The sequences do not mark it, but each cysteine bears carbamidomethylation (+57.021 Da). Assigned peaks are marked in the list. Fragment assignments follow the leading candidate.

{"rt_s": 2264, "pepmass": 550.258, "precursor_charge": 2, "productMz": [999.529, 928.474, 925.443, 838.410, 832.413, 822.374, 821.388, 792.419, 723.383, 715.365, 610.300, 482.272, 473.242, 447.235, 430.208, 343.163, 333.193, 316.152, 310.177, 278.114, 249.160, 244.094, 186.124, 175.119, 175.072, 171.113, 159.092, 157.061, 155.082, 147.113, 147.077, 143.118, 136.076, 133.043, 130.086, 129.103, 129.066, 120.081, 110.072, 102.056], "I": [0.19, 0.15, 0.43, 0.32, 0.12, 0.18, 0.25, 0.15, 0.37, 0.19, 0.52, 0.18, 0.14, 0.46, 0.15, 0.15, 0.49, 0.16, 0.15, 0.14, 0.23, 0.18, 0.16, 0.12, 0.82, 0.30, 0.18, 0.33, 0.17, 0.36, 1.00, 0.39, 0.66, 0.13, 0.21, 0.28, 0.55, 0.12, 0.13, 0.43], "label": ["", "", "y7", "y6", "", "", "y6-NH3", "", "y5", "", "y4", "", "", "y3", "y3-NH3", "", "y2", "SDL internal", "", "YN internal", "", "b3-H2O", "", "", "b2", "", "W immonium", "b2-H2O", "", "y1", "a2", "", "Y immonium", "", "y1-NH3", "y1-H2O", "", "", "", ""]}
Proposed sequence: SSSDLYNWK
Confidence: almost certain
Mods: none | Formula: C49H70N12O17 | Calculated monoisotopic mass: 1098.4982 Da | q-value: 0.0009 | Neutral mass: 1098.501 Da | Order taken from the database: none

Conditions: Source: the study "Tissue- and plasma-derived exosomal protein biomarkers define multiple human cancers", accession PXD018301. Organisms in this study: Homo sapiens and Mus musculus. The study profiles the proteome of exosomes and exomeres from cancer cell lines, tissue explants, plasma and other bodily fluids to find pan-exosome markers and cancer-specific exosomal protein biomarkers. The digesting enzyme was trypsin. Fragmentation | HCD.